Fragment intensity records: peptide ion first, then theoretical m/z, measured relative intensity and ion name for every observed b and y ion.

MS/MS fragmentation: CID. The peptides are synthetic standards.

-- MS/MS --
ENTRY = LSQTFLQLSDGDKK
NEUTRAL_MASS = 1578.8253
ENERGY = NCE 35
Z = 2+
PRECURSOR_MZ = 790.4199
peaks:
275.2078 (20%) = y2
329.1819 (4%) = b3
390.2347 (3%) = y3
430.2296 (6%) = b4
447.2562 (33%) = y4
502.2746 (4%) = y9++
562.2831 (18%) = y5
577.2980 (14%) = b5
626.3326 (14%) = y11++
649.3151 (41%) = y6
690.3619 (49%) = y12++
690.3821 (49%) = b6
717.3672 (13%) = b13++
733.8779 (47%) = y13++
762.3992 (100%) = y7
818.4407 (12%) = b7
890.4578 (40%) = y8
931.5247 (19%) = b8
1003.5419 (76%) = y9
1018.5568 (12%) = b9
1133.5837 (28%) = b10
1150.6102 (38%) = y10
1190.6052 (3%) = b11
1251.6580 (33%) = y11
1305.6321 (33%) = b12
1379.7166 (1%) = y12
1433.7271 (12%) = b13
1466.7485 (1%) = y13

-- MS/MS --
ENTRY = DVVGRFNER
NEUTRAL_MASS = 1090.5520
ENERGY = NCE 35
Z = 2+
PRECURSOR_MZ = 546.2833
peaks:
175.1190 (13%) = y1
215.1026 (5%) = b2
283.1401 (1%) = y4++
304.1616 (3%) = y2
314.1711 (1%) = b3
361.1906 (1%) = y5++
371.1925 (1%) = b4
389.7014 (2%) = y6++
418.2045 (2%) = y3
439.2356 (5%) = y7++
459.2274 (1%) = b8++
488.7698 (100%) = y8++
527.2936 (3%) = b5
565.2729 (7%) = y4
674.3621 (1%) = b6
721.3740 (1%) = y5
778.3954 (1%) = y6
788.4050 (2%) = b7
877.4639 (1%) = y7
917.4476 (25%) = b8

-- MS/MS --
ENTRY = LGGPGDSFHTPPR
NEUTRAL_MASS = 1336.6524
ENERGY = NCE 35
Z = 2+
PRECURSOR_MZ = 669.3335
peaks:
228.1343 (1%) = b3
272.1717 (3%) = y2
325.1870 (1%) = b4
369.2245 (89%) = y3
377.7034 (1%) = y6++
382.2085 (2%) = b5
421.2194 (2%) = y7++
470.2722 (31%) = y4
478.7329 (1%) = y8++
485.2249 (3%) = b10++
497.2354 (13%) = b6
507.2436 (2%) = y9++
533.7513 (4%) = b11++
555.7700 (42%) = y10++
582.2776 (4%) = b12++
584.2675 (63%) = b7
584.2807 (63%) = y11++
607.3311 (22%) = y5
612.7914 (31%) = y12++
731.3359 (6%) = b8
754.3995 (10%) = y6
841.4315 (31%) = y7
868.3948 (23%) = b9
956.4584 (7%) = y8
969.4424 (100%) = b10
1013.4799 (3%) = y9
1066.4952 (1%) = b11
1110.5327 (2%) = y10
1163.5480 (4%) = b12
1167.5542 (1%) = y11
1224.5756 (1%) = y12

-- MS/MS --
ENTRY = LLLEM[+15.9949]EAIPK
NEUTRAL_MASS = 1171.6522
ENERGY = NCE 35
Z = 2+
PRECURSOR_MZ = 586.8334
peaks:
227.1754 (16%) = b2
244.1656 (61%) = y2
279.1683 (1%) = y5++
340.2595 (5%) = b3
352.6860 (1%) = y6++
357.2496 (18%) = y3
417.2073 (1%) = y7++
428.2867 (4%) = y4
469.3021 (4%) = b4
473.7493 (39%) = y8++
530.2914 (8%) = y9++
557.3293 (5%) = y5
616.3375 (3%) = b5
704.3647 (14%) = y6
745.3801 (3%) = b6
816.4172 (30%) = b7
833.4073 (23%) = y7
929.5012 (100%) = b8
946.4914 (52%) = y8
1026.5540 (3%) = b9
1059.5754 (1%) = y9

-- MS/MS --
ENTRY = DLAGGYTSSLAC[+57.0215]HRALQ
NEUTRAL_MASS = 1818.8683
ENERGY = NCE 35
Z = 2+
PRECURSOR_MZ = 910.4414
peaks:
260.1605 (1%) = y2
300.1554 (1%) = b3
331.1976 (1%) = y3
357.1768 (1%) = b4
414.1983 (2%) = b5
487.2987 (13%) = y4
528.2744 (1%) = y9++
571.7904 (1%) = y10++
577.2617 (4%) = b6
622.3142 (8%) = y11++
624.3576 (22%) = y5
667.2957 (3%) = b13++
678.3093 (4%) = b7
703.8459 (9%) = y12++
732.3566 (12%) = y13++
745.3463 (26%) = b14++
760.8674 (33%) = y14++
765.3414 (4%) = b8
780.8648 (48%) = b15++
784.3882 (36%) = y6
796.3859 (34%) = y15++
837.4069 (100%) = b16++
852.3734 (2%) = b9
852.9279 (58%) = y16++
855.4254 (45%) = y7
965.4575 (3%) = b10
968.5095 (17%) = y8
1036.4945 (4%) = b11
1055.5415 (23%) = y9
1142.5735 (29%) = y10
1196.5253 (2%) = b12
1243.6212 (28%) = y11
1333.5841 (7%) = b13
1406.6846 (3%) = y12
1463.7059 (3%) = y13
1489.6852 (2%) = b14
1520.7274 (4%) = y14
1560.7224 (1%) = b15
1591.7645 (1%) = y15
1673.8064 (1%) = b16